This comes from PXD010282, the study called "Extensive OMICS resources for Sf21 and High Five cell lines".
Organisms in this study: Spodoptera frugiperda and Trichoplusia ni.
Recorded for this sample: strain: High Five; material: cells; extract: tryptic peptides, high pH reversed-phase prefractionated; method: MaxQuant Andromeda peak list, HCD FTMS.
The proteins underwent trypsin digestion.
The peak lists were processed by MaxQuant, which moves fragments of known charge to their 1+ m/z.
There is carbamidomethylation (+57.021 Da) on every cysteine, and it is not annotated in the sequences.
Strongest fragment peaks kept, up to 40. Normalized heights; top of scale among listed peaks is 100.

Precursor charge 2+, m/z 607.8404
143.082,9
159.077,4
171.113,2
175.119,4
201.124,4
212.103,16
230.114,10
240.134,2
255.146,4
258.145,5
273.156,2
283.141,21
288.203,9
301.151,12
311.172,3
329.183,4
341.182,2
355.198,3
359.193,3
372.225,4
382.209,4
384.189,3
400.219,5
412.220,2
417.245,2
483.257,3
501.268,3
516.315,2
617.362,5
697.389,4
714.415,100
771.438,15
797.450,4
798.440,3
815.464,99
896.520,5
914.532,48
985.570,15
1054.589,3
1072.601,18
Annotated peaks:
  714.415 y6+
  815.464 y7+
  914.532 y8+
  283.141 b4-H2O+
  1072.601 y10+
  212.103 b3-H2O+
  985.570 y9+
  301.151 b4+
  230.114 b3+
  143.082 b2+
  288.203 y2+
  258.145 int SAV
  400.219 b5+
  896.520 y8-H2O+
  617.362 y5+
  372.225 a5+
  159.077 int AS
  329.183 int ASAV
  697.389 y6-NH3+
  797.450 y7-H2O+
  382.209 b5-H2O+
  201.124 int VT
  175.119 y1+
  359.193 int SAVT
  1054.589 y10-H2O+
  501.268 b6+
  483.257 b6-H2O+
  798.440 b9+
  273.156 a4+
  417.245 y3+
  171.113 int AV
  516.315 y4+
  240.134 int SAV-H2O
First choice: AASAVTPTVELR 99%
Modifications: none
Calculated monoisotopic mass: 1213.6667 Da
Precursor mass error: -0.3 ppm
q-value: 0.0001
Species: Trichoplusia ni
Observed mass: 1213.666 Da